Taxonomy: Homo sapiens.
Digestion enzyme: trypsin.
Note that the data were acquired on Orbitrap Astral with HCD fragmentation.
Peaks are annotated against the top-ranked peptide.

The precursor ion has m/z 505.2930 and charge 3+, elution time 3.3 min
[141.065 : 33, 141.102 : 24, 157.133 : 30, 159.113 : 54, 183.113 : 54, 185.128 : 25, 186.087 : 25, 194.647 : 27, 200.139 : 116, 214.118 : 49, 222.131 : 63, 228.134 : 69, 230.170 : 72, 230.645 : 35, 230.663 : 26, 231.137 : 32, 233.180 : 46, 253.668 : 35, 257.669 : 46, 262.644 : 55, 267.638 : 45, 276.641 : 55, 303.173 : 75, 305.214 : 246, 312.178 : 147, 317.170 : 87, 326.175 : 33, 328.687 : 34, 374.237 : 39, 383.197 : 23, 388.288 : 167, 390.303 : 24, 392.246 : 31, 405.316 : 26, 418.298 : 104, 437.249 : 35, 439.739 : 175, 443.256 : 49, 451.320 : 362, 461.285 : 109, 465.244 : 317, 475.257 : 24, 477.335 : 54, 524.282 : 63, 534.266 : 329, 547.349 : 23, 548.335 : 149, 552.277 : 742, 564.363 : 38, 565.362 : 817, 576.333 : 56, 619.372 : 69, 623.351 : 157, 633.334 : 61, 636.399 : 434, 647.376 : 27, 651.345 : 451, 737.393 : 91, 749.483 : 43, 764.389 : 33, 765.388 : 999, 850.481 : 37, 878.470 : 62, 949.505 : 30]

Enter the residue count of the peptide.
It has 8 residues.

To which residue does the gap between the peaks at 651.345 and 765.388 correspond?
The peaks are 114.043 apart, matching asparagine (N) with residue mass 114.043.

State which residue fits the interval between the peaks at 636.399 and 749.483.
The gap amounts to 113.084; the matching residue is leucine or isoleucine (L/I) at residue mass 113.084.

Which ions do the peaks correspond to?
765.388: b4; 565.362: y2; 552.277: b2; 651.345: b3; 636.399: y3; 451.320: y1; 534.266: b2-H2O; 465.244: b1; 305.214: intact tag; 623.351: a3; 548.335: y2-NH3; 200.139: int(NL-CO); 737.393: a4; 619.372: y3-NH3; 228.134: int(NL); 524.282: a2; 878.470: b5; 633.334: b3-H2O; 214.118: int(VN); 749.483: y4; 850.481: a5; 437.249: a1; 157.133: int(LA-CO); 949.505: b6; 185.128: int(LA); 186.087: int(AN); 547.349: y2-H2O

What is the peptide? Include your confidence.
(+304.21)-C(+57.02)SVNLANK(+304.21) (confident)